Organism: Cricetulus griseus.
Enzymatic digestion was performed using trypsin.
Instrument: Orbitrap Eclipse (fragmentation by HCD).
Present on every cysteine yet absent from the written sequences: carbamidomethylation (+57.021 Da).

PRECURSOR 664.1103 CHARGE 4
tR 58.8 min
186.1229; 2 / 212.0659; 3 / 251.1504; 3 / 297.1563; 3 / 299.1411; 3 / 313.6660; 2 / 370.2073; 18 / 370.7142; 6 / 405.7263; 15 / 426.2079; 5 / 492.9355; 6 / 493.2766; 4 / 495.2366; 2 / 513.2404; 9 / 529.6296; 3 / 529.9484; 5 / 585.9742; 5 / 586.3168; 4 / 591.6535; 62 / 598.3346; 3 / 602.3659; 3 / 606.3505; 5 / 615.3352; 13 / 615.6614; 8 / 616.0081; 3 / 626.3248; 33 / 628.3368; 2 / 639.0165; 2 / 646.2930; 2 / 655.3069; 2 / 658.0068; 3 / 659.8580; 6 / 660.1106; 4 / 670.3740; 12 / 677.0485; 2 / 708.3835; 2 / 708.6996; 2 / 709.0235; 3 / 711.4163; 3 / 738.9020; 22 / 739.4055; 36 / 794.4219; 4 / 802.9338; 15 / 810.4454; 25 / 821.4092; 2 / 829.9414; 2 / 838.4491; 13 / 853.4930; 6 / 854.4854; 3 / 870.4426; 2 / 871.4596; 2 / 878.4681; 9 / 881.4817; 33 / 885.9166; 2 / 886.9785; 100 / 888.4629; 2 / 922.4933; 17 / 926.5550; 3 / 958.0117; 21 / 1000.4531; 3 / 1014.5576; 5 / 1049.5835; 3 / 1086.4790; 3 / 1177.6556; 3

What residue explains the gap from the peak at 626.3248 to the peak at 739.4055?
The spacing of 113.0807 matches leucine or isoleucine (L/I), whose residue mass is 113.0841.

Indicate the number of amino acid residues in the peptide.
26 amino acid residues.

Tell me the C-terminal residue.
R, arginine.

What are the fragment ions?
y17++ at 886.9785; y17+++ at 591.6535; b7 at 739.4055; b9 at 881.4817; b6 at 626.3248; b8 at 810.4454; y14++ at 738.9020; y19++ at 958.0117; b7++ at 370.2073; y18++ at 922.4933; b8++ at 405.7263; y15++ at 802.9338; y16++ at 838.4491; y18+++ at 615.3352; y13++ at 670.3740; y17-NH3++ at 878.4681; b5 at 513.2404; p-NH3++++ at 659.8580; a9 at 853.4930; y14+++ at 492.9355; b4 at 426.2079; y20++ at 1014.5576; y12++ at 606.3505; p-NH3++++ isotope at 660.1106; y15-NH3++ at 794.4219; y10 at 926.5550; PAQ internal at 297.1563; y6 at 602.3659; b11 at 1049.5835; a7 at 711.4163; y19+++ at 639.0165; b6++ at 313.6660; b21+++ at 708.3835; y16-NH3++ at 829.9414; b5-H2O at 495.2366

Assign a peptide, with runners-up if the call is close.
RGPDSILAAPAQHQERPGAVAIGSVR
Reliability: 0.99

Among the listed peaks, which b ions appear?
b4, b5, b6, b7, b8, b9, b11 and b21.

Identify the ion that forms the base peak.
Assignment for m/z 886.9785: y17++, i.e. the last 17 residues (PAQHQERPGAVAIGSVR), charge 2+.

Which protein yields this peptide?
Ataxin 2-like (A0A8C2MF05), residues 73 to 98 (other genes whose proteins hold it: 2).